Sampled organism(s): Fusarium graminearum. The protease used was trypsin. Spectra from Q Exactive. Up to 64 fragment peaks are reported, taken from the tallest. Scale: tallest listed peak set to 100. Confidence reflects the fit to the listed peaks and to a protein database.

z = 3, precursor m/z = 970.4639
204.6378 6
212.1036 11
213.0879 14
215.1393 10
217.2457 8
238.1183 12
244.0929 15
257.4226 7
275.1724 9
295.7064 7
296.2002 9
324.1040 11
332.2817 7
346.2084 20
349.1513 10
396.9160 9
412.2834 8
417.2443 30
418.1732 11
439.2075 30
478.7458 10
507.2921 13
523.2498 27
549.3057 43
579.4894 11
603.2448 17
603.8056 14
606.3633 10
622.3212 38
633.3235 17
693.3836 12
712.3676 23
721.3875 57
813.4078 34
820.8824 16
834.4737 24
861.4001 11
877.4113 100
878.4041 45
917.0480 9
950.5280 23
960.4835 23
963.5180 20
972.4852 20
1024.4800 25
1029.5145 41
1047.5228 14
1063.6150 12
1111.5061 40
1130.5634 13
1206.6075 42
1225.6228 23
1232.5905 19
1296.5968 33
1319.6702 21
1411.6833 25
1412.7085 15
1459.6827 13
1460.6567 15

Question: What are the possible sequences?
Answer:
1. DPNPVVVLENELMYGQSFPM(+15.99)SEAAQK | very strong, 99%

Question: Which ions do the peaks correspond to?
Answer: [(212.1036, "int(PN)"), (213.0879, "b2"), (244.0929, "int(EN)"), (275.1724, "y2"), (296.2002, "int(PVV)"), (346.2084, "y3"), (349.1513, "int(YGQ)"), (417.2443, "y4"), (439.2075, "y8^2+"), (507.2921, "int(PNPVV)"), (523.2498, "b5"), (603.2448, "int(PM(+15.99)SEAA)"), (606.3633, "int(PNPVVV)"), (622.3212, "b6"), (633.3235, "y6"), (721.3875, "b7"), (813.4078, "y8-64"), (834.4737, "b8"), (877.4113, "y8"), (960.4835, "y9-64"), (963.5180, "b9"), (1024.4800, "y9"), (1111.5061, "y10"), (1206.6075, "b11"), (1232.5905, "y12-64"), (1296.5968, "y12"), (1319.6702, "b12")]

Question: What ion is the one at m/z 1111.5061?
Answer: The identity of the m/z 1111.5061 peak is y10: the last 10 residues (SFPMSEAAQK), charge 1+.

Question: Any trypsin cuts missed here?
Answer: None were missed.